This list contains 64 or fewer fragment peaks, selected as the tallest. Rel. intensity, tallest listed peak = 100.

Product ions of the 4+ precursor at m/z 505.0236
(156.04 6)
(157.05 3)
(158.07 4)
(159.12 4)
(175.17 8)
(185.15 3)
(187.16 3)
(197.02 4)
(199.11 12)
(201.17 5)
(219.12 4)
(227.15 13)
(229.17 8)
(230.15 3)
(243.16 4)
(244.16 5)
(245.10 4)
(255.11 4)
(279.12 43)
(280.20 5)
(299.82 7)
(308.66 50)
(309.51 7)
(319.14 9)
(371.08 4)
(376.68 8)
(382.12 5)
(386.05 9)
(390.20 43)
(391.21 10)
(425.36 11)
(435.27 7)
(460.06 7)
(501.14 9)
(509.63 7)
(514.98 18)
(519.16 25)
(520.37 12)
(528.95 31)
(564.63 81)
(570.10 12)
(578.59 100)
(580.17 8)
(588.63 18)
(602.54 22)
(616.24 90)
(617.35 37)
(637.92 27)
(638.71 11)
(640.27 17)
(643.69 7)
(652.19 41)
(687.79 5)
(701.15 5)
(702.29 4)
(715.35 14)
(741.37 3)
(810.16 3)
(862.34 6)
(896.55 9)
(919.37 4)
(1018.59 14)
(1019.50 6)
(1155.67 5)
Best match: VGLEHLRVNHFVPEAGSR
ID confidence: very strong
Mods: none
Share of listed intensity explained: 50%
Protein match: Collagen alpha-3(VI) chain (COL6A3, P12111)
Location: 1721-1738
Taxon: Homo sapiens
Observed mass: 2016.065 Da
Peak assignments: 175.17 is y1, 319.14 is y3, 390.20 is y4, 519.16 is y5, 616.24 is y6, 308.66 is y6++, 715.35 is y7, 862.34 is y8, 640.27 is y17+++, 1018.59 is b9, 1155.67 is b10, 578.59 is b10++, 386.05 is b10+++, 652.19 is b11++, 158.07 is y1-NH3, 244.16 is y2-H2O, 391.21 is y4 isotope, 617.35 is y6 isotope, 1019.50 is b9 isotope

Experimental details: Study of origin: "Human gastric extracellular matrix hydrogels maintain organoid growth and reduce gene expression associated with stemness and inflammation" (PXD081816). The biological material was derived from Homo sapiens. Sample details: clinical group: normal; extract: chloroform/methanol precipitated protein, tryptic digest. enzyme=trypsin. The mass spectrometer used for acquisition was Orbitrap Eclipse. Fragment m/z values are accurate only to about 0.5.